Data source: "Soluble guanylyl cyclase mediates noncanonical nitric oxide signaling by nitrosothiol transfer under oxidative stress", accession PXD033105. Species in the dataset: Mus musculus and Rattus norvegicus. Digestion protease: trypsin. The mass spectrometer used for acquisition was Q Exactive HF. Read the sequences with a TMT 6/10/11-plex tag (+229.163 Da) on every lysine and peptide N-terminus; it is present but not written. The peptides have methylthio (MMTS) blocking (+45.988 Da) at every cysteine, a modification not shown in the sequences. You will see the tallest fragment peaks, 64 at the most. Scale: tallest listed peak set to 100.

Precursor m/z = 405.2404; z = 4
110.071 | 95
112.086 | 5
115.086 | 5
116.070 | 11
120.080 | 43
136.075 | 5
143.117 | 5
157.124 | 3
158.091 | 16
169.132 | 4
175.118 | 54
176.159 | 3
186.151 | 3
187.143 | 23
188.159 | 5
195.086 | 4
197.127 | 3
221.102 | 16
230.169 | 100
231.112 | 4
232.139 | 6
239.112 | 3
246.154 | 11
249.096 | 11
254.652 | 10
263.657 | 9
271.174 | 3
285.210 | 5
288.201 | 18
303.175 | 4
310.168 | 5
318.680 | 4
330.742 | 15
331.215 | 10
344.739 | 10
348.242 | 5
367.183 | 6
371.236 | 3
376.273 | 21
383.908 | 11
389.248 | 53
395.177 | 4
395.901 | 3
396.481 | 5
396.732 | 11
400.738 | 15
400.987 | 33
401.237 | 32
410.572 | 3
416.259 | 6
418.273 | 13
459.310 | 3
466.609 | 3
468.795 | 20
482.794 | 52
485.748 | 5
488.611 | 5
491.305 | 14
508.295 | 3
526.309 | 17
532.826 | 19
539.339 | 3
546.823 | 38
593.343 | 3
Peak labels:
y1: 175.118
y2: 288.201
y3: 389.248
y4: 526.309
y4^2+: 263.657
b1: 331.215
b2^2+: 344.739
b3^2+: 418.273
b4^2+: 482.794
b5^2+: 546.823
b6^3+: 410.572
y1-NH3: 158.091
y2-NH3: 271.174
y3-H2O: 371.236
y4-H2O: 508.295
y4-H2O^2+: 254.652
y5-H2O^2+: 318.680
precursor-H2O^4+: 400.738
precursor-NH3^4+: 400.987
internal-HT-H2O: 221.102
internal-HT: 239.112
imm(H): 110.071
imm(R-NH3): 112.086
imm(F): 120.080
whole tag: 230.169
precursor-NH3^4+ iso1: 401.237
Match: TKFEQHTIR
ID confidence: very strong
Molecular formula: C67[13C]8H122N18[15N]2O19; Theoretical neutral mass: 1616.9404 Da; Precursor error: -4.9 ppm; Intensity explained: 70%; Backbone bonds with an ion: 8 of 8; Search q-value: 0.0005; Precursor neutral mass: 1616.932 Da; Residues the ladder does not order: none